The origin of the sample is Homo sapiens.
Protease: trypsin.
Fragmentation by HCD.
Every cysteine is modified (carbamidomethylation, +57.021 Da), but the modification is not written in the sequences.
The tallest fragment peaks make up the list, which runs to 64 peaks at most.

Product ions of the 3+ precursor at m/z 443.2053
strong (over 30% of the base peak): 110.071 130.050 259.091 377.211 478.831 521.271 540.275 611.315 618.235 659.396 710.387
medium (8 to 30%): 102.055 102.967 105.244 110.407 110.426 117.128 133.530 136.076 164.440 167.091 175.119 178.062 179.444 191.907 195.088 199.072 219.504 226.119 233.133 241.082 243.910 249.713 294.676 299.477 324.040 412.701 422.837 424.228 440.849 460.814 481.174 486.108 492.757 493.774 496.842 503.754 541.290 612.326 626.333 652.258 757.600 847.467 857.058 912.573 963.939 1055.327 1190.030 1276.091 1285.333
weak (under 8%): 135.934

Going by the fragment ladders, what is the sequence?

The neutral mass is 1326.594 Da for the 3+ precursor at m/z 443.2053.

From a start of water plus a proton (19.018), the y ions read from the C-terminal end:
y1 175.119: +156.101 = R
y3 377.211: +202.092 = maybe A + M, or T + T; order not shown
y4 540.275: +163.064 = Y
y5 611.315: +71.040 = A
y6 710.387: +99.072 = V
Taking the last y ion from MH+ leaves 617.21 = a gap that this step does not resolve

b-ion series, N-terminus onward, starting at 1.007 (a proton):
b? 481.174: +480.167 = a gap that this step does not resolve
b? 618.235: +137.061 = H

What the steps support is [480.167 Da]HVAY[202.092 Da]R; they leave the rest open.

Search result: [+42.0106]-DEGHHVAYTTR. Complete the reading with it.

480.167: [+42.0106]-DEGH, 480.160 by calculation
202.092: TT, 202.095 by calculation
Peptide mass: 1326.595 Da (calculated).

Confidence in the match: near certain
Identified fragments: 102.06 is imm. E; 110.07 is imm. H; 130.05 is a(1); 136.08 is imm. Y; 175.12 is y(1); 195.09 is internal GH; 259.09 is a(2); 377.21 is y(3); 424.23 is y(7)(2+); 481.17 is b(4); 492.76 is y(8)(2+); 521.27 is y(9)(2+); 540.28 is y(4); 611.32 is y(5); 618.24 is b(5); 710.39 is y(6)